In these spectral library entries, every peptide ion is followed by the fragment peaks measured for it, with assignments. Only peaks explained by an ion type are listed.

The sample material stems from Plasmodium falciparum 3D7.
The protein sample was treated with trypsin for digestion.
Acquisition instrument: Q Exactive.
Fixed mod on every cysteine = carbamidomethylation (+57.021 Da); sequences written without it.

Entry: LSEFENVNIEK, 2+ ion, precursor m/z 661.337
	mz 120.0795, i 29, assignment immonium F
	mz 129.1026, i 20, assignment y_1-H2O
	mz 130.0861, i 8, assignment y_1-NH3
	mz 147.1130, i 19, assignment y_1
	mz 173.1289, i 54, assignment a_2
	mz 183.1135, i 55, assignment b_2-H2O
	mz 186.1240, i 32, assignment internal-NV-CO
	mz 189.0866, i 10, assignment internal-SE-CO
	mz 199.0709, i 9, assignment internal-SE-H2O
	mz 201.1238, i 36, assignment b_2
	mz 214.1191, i 28, assignment internal-NV
	mz 217.0824, i 14, assignment internal-SE
	mz 249.1225, i 16, assignment internal-EF-CO
	mz 258.1452, i 21, assignment y_2-H2O
	mz 276.1544, i 36, assignment y_2
	mz 277.1186, i 14, assignment internal-EF
	mz 312.1554, i 69, assignment b_3-H2O
	mz 327.2033, i 13, assignment internal-VNI
	mz 389.2412, i 17, assignment y_3
	mz 503.2841, i 56, assignment y_4
	mz 602.3533, i 14, assignment y_5
	mz 716.3927, i 73, assignment y_6
	mz 845.4332, i 66, assignment y_7
	mz 992.5081, i 100, assignment y_8
	mz 1121.5530, i 48, assignment y_9
	mz 1208.5841, i 40, assignment y_10
Confidence: 99%

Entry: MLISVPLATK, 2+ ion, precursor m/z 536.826
	mz 129.1022, i 6, assignment y_1-H2O
	mz 173.1291, i 7, assignment internal-IS-CO
	mz 183.1488, i 5, assignment internal-PL-CO
	mz 201.1238, i 7, assignment internal-IS
	mz 211.1441, i 7, assignment internal-PL
	mz 217.1369, i 100, assignment a_2
	mz 245.1315, i 51, assignment b_2
	mz 248.1602, i 5, assignment y_2
	mz 282.1805, i 16, assignment internal-PLA
	mz 319.1974, i 15, assignment y_3
	mz 383.2277, i 8, assignment internal-PLAT
	mz 511.3248, i 9, assignment y_5-H2O
	mz 529.3339, i 90, assignment y_5
	mz 628.4042, i 17, assignment y_6
	mz 715.4355, i 69, assignment y_7
	mz 810.5079, i 4, assignment y_8-H2O
	mz 828.5184, i 70, assignment y_8
	mz 941.6035, i 9, assignment y_9
Confidence: 99%

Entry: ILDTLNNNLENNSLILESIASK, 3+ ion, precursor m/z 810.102
	mz 129.1021, i 19, assignment y_1-H2O
	mz 147.1133, i 13, assignment y_1
	mz 199.1807, i 38, assignment a_2
	mz 200.1388, i 7, assignment internal-LN-CO
	mz 201.1241, i 8, assignment y_4-NH3++
	mz 217.0827, i 7, assignment internal-DT
	mz 227.1757, i 21, assignment b_2
	mz 228.1341, i 8, assignment internal-LN
	mz 234.1451, i 14, assignment y_2
	mz 305.1820, i 24, assignment y_3
	mz 312.1555, i 16, assignment internal-LDT-H2O
	mz 330.1675, i 9, assignment internal-LDT
	mz 418.2681, i 8, assignment y_4
	mz 425.2413, i 16, assignment b_4-H2O
	mz 443.2513, i 19, assignment b_4
	mz 505.2991, i 26, assignment y_5
	mz 634.3441, i 38, assignment y_6
	mz 747.4229, i 96, assignment y_7
	mz 860.5139, i 100, assignment y_8
	mz 898.4521, i 8, assignment b_8
	mz 973.5885, i 22, assignment y_9
	mz 1060.6162, i 10, assignment y_10
	mz 1288.7247, i 10, assignment y_12
Confidence: 99%

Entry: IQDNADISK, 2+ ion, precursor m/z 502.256
	mz 130.0865, i 7, assignment y_1-NH3
	mz 147.1127, i 9, assignment y_1
	mz 216.1346, i 6, assignment y_2-H2O
	mz 225.1228, i 18, assignment b_2-NH3
	mz 230.0771, i 10, assignment internal-DN
	mz 234.1448, i 30, assignment y_2
	mz 242.1497, i 23, assignment b_2
	mz 244.0928, i 3, assignment internal-QD
	mz 301.1151, i 9, assignment internal-DNA
	mz 347.2295, i 24, assignment y_3
	mz 357.1758, i 3, assignment b_3
	mz 416.1418, i 29, assignment internal-DNAD
	mz 462.2560, i 10, assignment y_4
	mz 533.2938, i 13, assignment y_5
	mz 640.2564, i 3, assignment b_6-NH3
	mz 647.3356, i 20, assignment y_6
	mz 657.2785, i 3, assignment b_6
	mz 762.3612, i 100, assignment y_7
	mz 873.3942, i 50, assignment y_8-NH3
	mz 890.4225, i 21, assignment y_8
Confidence: 99%

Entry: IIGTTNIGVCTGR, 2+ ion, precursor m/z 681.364
	mz 199.1808, i 74, assignment a_2
	mz 227.1753, i 19, assignment b_2
	mz 228.1347, i 4, assignment internal-NI
	mz 284.1978, i 6, assignment b_3
	mz 493.2239, i 19, assignment y_4
	mz 592.2849, i 5, assignment y_5
	mz 649.3085, i 96, assignment y_6
	mz 762.3825, i 22, assignment y_7
	mz 876.4385, i 11, assignment y_8
	mz 977.4788, i 16, assignment y_9
	mz 1135.5508, i 100, assignment y_11
Confidence: 99%

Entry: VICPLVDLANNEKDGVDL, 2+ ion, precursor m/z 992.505
	mz 133.0433, i 88, assignment immonium C(cam)
	mz 183.1495, i 21, assignment internal-PL-CO
	mz 185.1649, i 59, assignment a_2
	mz 211.1442, i 35, assignment internal-PL
	mz 213.1600, i 46, assignment b_2
	mz 247.1288, i 18, assignment y_2
	mz 310.2126, i 27, assignment internal-PLV
	mz 371.1746, i 88, assignment internal-ICP
	mz 373.1904, i 86, assignment b_3
	mz 425.2393, i 52, assignment internal-PLVD
	mz 442.2482, i 20, assignment a_4
	mz 470.2439, i 46, assignment b_4
	mz 555.3363, i 12, assignment a_5
	mz 583.3288, i 24, assignment b_5
	mz 646.3422, i 31, assignment y_6
	mz 682.3933, i 14, assignment b_6
	mz 806.4186, i 19, assignment y_15++
	mz 889.4151, i 17, assignment y_8
	mz 1003.4664, i 28, assignment y_9
	mz 1056.4912, i 18, assignment y_10-H2O
	mz 1057.4824, i 19, assignment y_10-NH3
	mz 1074.5063, i 33, assignment y_10
	mz 1187.5878, i 31, assignment y_11
	mz 1285.5973, i 16, assignment y_12-NH3
	mz 1302.6156, i 100, assignment y_12
	mz 1401.6823, i 39, assignment y_13
	mz 1497.7357, i 18, assignment y_14-NH3
	mz 1611.8232, i 79, assignment y_15
	mz 1754.8341, i 11, assignment y_16-NH3
	mz 1771.8646, i 28, assignment y_16
Confidence: 99%